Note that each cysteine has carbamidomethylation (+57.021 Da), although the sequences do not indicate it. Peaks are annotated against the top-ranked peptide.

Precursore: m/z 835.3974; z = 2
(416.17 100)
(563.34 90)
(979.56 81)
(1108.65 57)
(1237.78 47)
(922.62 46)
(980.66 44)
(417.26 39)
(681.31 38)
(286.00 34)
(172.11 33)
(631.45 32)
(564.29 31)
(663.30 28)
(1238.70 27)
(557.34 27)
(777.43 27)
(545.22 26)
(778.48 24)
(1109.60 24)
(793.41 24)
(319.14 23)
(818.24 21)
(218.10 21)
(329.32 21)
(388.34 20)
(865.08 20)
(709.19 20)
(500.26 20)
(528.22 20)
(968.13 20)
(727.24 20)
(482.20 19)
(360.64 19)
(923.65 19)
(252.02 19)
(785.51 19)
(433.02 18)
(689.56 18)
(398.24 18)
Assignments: 416.17: y4 | 563.34: y5 | 979.56: y9 | 1108.65: y10 | 1237.78: y11 | 922.62: y8 | 980.66: y9 isotope | 417.26: y4 isotope | 286.00: b3 | 172.11: b2 | 564.29: y5 isotope | 663.30: a6 | 1238.70: y11 isotope | 545.22: b5-17 | 1109.60: y10 isotope | 319.14: y3 | 218.10: y2 | 923.65: y8 isotope | 433.02: b4 | 398.24: y4-18
Proposed peptide: NGNFEEGPYVFPTAK
Probability correct: 99%
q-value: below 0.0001
Neutral mass: 1668.780 Da
Order taken from the database: N1-G2, P8-V10, A14-K15

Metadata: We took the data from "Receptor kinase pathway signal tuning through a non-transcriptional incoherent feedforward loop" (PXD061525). The material is from Arabidopsis thaliana. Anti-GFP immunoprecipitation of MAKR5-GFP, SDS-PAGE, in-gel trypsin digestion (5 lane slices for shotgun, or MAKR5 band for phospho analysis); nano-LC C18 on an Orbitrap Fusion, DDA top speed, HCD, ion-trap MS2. Digestion was done with trypsin. Acquisition instrument: Orbitrap Fusion. Low-resolution MS/MS; allow 0.5 m/z on fragment masses.